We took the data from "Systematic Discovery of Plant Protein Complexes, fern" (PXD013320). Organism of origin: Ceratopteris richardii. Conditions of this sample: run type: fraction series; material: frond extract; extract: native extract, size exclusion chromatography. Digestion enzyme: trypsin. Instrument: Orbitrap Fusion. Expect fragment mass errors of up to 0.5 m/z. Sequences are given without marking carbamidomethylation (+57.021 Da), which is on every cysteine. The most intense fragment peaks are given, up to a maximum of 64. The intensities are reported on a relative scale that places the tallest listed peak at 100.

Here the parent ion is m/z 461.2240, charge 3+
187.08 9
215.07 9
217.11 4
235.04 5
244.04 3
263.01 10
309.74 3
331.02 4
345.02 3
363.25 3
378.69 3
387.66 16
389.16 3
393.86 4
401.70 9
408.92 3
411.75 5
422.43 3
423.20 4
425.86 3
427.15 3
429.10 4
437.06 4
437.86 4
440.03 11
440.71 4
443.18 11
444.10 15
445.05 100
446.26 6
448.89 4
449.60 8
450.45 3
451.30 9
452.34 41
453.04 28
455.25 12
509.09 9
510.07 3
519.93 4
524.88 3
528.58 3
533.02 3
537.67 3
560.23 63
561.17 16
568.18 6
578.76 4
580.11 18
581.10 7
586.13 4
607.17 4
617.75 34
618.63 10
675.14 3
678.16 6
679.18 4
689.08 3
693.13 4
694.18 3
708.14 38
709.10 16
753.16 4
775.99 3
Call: FDAM(ox)HAIAGAYAK (confidence 99%)
Calculated mass: 1380.6496 Da
Error: +0.4 ppm
Explained intensity: 39%
Cleavages seen: 7 of 12
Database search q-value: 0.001
Species: Ceratopteris richardii
Order not fixed by the main ion series: A3-M4, H5-A6, A10-K13
Annotated peaks: y11++ (560.23); y4 (452.34); y12++ (617.75); a4 (453.04); y6 (580.11); parent-H2O+++ (455.25); b2 (263.01); y9++ (451.30); b7++ (401.70); y5 (509.09); y6 isotope (581.10); a2 (235.04); y7 (693.13); b6 (689.08); y5 isotope (510.07)